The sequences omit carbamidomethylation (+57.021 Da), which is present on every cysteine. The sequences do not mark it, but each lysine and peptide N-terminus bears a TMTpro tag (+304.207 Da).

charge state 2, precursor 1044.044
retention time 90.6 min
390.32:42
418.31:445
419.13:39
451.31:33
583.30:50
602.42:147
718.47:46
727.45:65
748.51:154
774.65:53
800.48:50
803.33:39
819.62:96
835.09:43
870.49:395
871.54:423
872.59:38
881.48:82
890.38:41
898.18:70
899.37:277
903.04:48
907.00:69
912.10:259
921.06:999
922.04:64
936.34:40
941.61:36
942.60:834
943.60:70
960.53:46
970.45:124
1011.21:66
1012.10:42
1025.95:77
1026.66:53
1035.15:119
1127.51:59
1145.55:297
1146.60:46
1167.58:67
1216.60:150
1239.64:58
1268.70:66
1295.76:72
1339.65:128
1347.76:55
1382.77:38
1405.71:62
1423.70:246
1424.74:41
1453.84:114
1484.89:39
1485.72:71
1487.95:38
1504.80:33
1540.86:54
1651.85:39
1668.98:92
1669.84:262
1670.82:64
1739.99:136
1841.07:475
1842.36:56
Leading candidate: LPSPTAAPQQSASQATPM - almost certain
PTMs: only the fixed ones; Molecular formula: C83[13C]7H148N22[15N]2O30S; Matched intensity: 49%; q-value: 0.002; Species: Rattus norvegicus; Precursor neutral mass: 2086.073 Da; Cleavage: one end was not made by the enzyme
Annotation:
- 390.32: a1
- 418.31: b1
- 602.42: b3
- 800.48: b5
- 871.54: b6
- 872.59: b6 iso1
- 942.60: b7
- 943.60: b7 iso1
- 1035.15: parent-H2O++
- 1127.51: y11-H2O
- 1145.55: y11
- 1146.60: y11 iso1
- 1167.58: b9
- 1216.60: y12
- 1295.76: b10
- 1382.77: b11
- 1453.84: b12
- 1485.72: y15
- 1540.86: b13
- 1668.98: b14
- 1669.84: y17
- 1670.82: y17 iso1
- 1739.99: b15
- 1841.07: b16

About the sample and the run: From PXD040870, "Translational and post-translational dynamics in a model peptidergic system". Source organism: Rattus norvegicus. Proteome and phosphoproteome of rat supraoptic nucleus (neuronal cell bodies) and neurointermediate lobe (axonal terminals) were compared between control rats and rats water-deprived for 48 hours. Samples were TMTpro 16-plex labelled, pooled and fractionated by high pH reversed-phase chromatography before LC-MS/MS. The proteins were cleaved with trypsin. Which instrument and fragmentation? Orbitrap Fusion Lumos and CID. Expect fragment mass errors of up to 0.5 m/z.